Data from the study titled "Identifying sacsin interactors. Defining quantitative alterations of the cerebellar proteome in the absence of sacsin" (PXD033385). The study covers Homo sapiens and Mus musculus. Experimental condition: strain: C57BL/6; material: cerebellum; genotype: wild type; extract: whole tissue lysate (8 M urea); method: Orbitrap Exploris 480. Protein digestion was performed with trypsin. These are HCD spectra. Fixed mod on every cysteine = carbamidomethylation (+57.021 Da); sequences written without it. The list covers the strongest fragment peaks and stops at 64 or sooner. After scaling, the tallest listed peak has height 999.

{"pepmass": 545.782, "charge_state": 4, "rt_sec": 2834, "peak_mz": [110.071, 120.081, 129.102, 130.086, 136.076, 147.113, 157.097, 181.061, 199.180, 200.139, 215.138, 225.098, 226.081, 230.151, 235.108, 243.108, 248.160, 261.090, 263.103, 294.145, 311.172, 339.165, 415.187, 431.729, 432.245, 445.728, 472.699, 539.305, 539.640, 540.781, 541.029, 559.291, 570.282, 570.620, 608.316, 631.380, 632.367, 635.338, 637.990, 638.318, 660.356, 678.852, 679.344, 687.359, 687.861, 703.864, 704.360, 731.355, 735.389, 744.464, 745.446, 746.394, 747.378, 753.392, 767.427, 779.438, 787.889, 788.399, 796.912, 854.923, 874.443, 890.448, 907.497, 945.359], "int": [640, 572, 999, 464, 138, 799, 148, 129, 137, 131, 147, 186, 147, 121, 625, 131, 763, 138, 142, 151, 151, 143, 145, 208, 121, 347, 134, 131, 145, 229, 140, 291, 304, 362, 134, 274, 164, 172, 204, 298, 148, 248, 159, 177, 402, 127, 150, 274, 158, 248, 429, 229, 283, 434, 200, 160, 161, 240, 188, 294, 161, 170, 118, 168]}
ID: LTMELTGDSMEVKPIMTRK (90%)
Modified residues: none
Molecular formula: C92H162N24O30S3
Calculated monoisotopic mass: 2179.1051 Da
Explained intensity: 23%
Backbone bonds with an ion: 6 of 18
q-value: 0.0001
Stretches of unproven order: L1-T2, M3-L5, G7-D8, S9-K13, P14-R18
Fragment annotation:
129.102,y(1)-H2O
147.113,y(1)
130.086,y(1)-NH3
745.446,y(6)
788.399,y(14)-NH3^2+
746.394,y(13)^2+
796.912,y(14)^2+
660.356,y(11)^2+
215.138,b(2)